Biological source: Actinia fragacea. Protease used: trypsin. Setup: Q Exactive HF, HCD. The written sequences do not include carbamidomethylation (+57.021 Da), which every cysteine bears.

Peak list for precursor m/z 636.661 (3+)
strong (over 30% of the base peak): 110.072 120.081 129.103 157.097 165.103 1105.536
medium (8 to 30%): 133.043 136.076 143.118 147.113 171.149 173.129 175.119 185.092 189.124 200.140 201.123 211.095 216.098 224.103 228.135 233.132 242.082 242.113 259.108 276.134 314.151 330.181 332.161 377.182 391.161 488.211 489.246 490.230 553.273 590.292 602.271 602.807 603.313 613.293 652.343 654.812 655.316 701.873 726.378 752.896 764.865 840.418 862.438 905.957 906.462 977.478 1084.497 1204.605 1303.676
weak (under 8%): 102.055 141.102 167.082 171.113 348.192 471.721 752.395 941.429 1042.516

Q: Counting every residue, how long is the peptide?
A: Its length is 18 residues.

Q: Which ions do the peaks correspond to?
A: {"y1": 175.12, "y5": 613.29, "y6": 726.38, "y7": 840.42, "y8": 977.48, "y8^2": 489.25, "y10": 1105.54, "y10^2": 553.27, "y11": 1204.61, "y11^2": 602.81, "y12": 1303.68, "y12^2": 652.34, "y13^2": 701.87, "y14^2": 752.40, "y16^2": 862.44, "y17^2": 905.96, "b2": 185.09, "b3": 242.11, "b2-18": 167.08, "b3-18": 224.10, "b5-18": 488.21, "a2": 157.10, "int TV-28": 173.13, "int NL-28": 200.14, "int TV": 201.12, "int NL": 228.14, "immonium H": 110.07, "immonium Y": 136.08, "y11^2 M+1": 603.31, "y14^2 M+1": 752.90, "y17^2 M+1": 906.46}

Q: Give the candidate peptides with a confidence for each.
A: PSGYTVVVGAHNLYSSTR (0.99)

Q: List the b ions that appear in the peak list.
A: b2 and b3.

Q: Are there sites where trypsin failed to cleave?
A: The peptide contains none.

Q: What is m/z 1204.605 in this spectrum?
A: Identity of m/z 1204.605: y11 - the last 11 residues (VGAHNLYSSTR), charge 1+.

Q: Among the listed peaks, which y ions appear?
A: y1, y5, y6, y7, y8, y10, y11, y12, y13, y14, y16 and y17.